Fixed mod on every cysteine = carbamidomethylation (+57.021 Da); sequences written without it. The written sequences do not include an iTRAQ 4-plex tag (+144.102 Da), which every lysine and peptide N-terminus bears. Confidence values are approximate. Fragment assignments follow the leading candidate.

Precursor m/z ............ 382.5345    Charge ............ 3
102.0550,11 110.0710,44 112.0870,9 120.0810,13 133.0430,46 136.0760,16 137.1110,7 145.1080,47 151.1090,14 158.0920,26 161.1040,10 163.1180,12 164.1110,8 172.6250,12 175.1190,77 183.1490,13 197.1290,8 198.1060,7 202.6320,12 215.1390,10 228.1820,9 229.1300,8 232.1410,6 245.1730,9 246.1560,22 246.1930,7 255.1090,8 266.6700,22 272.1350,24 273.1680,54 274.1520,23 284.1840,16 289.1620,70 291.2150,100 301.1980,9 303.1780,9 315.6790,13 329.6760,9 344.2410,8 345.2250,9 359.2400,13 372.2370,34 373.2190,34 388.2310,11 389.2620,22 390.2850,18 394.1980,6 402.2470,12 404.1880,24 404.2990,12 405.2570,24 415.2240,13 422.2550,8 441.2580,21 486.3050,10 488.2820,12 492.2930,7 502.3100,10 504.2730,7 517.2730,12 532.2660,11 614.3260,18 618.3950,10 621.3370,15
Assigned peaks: 175.1190 = y1, 289.1620 = y2, 404.1880 = y3, 517.2730 = y4, 614.3260 = y5, 273.1680 = b1, 372.2370 = b2, 532.2660 = b3, 158.0920 = y1-NH3, 272.1350 = y2-NH3, 245.1730 = a1, 344.2410 = a2, 504.2730 = a3, 112.0870 = immonium R-NH3, 133.0430 = immonium C(cam), 145.1080 = intact tag
Top candidate: QVCPLDNR [confident, 99%]
PTMs: only the fixed ones
Precursor mass error: +3.1 ppm
Share of listed intensity explained: 40%
Bond coverage: 7 of 7
Taxon: Mus musculus
Precursor neutral mass: 1144.582 Da

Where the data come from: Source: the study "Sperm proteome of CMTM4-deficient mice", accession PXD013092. The sample was taken from Mus musculus. Proteolytic enzyme: trypsin. Acquisition was done on Q Exactive.